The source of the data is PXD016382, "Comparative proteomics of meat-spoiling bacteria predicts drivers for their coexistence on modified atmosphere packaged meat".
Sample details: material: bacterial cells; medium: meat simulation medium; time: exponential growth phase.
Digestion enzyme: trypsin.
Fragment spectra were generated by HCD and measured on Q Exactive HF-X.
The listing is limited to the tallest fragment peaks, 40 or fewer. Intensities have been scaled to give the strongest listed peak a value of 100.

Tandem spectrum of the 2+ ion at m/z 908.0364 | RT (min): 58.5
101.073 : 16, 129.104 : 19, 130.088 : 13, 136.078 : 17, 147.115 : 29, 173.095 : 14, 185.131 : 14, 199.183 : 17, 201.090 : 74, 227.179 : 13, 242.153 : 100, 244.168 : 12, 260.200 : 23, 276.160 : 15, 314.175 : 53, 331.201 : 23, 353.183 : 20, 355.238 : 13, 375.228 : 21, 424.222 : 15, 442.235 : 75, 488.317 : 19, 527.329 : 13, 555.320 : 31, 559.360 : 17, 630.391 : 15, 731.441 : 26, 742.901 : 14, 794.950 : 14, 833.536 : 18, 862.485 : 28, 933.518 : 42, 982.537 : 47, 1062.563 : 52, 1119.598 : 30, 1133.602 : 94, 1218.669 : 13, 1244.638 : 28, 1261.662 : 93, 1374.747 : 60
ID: LLSLGLVHPAYDYILK
Confidence in the match: highly likely, 90%
PTMs: none; Calculated mass: 1814.0342 Da; Matched intensity: 20%; Bond coverage: 6 of 15; Precursor neutral mass: 1814.058 Da; Residues the ladder does not order: S3-L6, P9-I14
Annotation: {"129.104": "y1-18", "130.088": "y1-17", "136.078": "imm(Y)", "147.115": "y1", "199.183": "a2", "227.179": "b2", "260.200": "y2", "794.950": "y14^2", "833.536": "b8", "982.537": "y8", "1119.598": "y9", "1218.669": "y10"}
Apparently also in the isolation window: AELQIQAEAMTAALVEK, 2+, precursor 908.49. Ions: b2 201.090, y2 276.160, b3 314.175, y3 375.228, b4 442.235, y4 488.317, b5 555.320, y6 630.391, y7 731.441, y8 862.485, y9 933.518, y10 1062.563, y11 1133.602, y12 1261.662, y13 1374.747